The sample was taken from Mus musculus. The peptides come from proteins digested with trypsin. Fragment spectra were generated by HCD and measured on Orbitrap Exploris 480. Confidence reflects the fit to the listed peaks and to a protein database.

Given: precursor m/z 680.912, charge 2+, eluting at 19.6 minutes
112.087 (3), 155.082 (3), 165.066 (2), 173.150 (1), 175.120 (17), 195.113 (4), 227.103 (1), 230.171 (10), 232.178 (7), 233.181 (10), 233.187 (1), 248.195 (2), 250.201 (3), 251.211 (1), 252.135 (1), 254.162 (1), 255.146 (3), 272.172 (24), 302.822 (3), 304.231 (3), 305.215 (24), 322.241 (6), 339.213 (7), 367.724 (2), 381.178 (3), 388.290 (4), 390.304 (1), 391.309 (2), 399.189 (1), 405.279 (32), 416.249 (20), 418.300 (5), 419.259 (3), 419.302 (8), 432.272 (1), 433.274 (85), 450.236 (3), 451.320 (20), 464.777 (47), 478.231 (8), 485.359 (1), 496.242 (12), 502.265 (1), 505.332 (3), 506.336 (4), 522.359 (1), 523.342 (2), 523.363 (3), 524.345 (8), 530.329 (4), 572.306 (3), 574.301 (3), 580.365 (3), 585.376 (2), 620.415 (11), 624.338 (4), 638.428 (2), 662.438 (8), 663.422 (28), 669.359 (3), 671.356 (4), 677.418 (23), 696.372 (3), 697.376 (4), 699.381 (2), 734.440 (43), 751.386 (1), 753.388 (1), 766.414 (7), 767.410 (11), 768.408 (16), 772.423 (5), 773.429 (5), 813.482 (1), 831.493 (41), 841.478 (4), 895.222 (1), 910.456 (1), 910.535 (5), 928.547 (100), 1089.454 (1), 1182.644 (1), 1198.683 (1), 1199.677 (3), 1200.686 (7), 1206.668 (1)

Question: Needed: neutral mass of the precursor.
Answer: From (m/z − 1.00728) × 2 we get 1359.809 Da.

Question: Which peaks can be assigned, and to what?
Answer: 155.082 -> internal-PG, 195.113 -> internal-PP, 227.103 -> internal-PE, 252.135 -> internal-PPG, 305.215 -> intact tag, 367.724 -> y4++, 381.178 -> internal-PGPE, 405.279 -> a1, 416.249 -> y5++, 433.274 -> b1, 451.320 -> y1, 464.777 -> y6++, 478.231 -> internal-PPGPE, 530.329 -> b2, 580.365 -> y2, 677.418 -> y3, 734.440 -> y4, 813.482 -> y5-H2O, 831.493 -> y5, 910.535 -> y6-H2O, 928.547 -> y6

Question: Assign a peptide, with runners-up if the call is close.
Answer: (+304.21)-QPPGPEK(+304.21)
Reliability: very strong